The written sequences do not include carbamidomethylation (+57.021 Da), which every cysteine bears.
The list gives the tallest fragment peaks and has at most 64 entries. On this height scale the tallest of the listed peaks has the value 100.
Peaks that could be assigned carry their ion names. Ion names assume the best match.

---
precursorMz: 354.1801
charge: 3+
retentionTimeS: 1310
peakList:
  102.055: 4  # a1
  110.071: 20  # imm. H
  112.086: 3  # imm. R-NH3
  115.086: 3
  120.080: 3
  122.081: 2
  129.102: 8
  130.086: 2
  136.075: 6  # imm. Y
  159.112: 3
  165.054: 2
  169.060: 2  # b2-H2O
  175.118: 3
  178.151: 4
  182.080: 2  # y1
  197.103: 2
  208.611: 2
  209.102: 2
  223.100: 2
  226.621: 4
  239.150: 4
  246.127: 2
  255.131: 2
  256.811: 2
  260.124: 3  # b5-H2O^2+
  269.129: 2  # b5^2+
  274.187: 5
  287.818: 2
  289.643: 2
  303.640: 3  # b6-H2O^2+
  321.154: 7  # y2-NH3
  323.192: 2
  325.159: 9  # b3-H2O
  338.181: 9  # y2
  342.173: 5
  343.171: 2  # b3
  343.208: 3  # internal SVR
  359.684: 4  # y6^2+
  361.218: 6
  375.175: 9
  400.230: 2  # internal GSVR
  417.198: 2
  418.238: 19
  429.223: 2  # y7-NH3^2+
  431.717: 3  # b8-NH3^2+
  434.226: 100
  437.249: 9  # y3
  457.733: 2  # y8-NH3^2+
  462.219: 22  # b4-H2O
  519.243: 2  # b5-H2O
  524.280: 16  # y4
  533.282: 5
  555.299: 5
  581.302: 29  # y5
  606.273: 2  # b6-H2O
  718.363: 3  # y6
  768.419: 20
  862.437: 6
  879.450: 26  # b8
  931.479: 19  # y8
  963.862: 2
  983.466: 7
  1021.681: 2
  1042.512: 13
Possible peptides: {"EGRHGSVRY": "99%"}
Modifications: none | Elemental formula: C44H69N17O14 | Mass error: -2.4 ppm | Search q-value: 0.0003 | From protein: Arrestin domain-containing protein 3 (ARRDC3, Q96B67) | Position in protein: 128-136 | Order not shown by the fragments: G2-R3

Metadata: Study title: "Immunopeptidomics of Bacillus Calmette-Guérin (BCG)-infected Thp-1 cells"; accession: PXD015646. PMA-differentiated THP-1 cells infected with BCG-GFP; lysis, immunoprecipitation with W6/32 (HLA class I), acid elution, RP-HPLC cleanup into two pooled fractions (odd/even); nanoLC-MS/MS on Orbitrap Fusion Lumos, HCD, searched with no enzyme specificity. Sample details: organism: Homo sapiens infected with Mycobacterium bovis BCG; strain: THP-1; material: macrophage-like cells (PMA-differentiated); treatment: infection with BCG-GFP; extract: HLA class I-bound peptides (W6/32 immunoprecipitation); fraction: pooled odd HPLC fractions. Measurement was carried out with no protease digestion. Instrument | Orbitrap Fusion Lumos.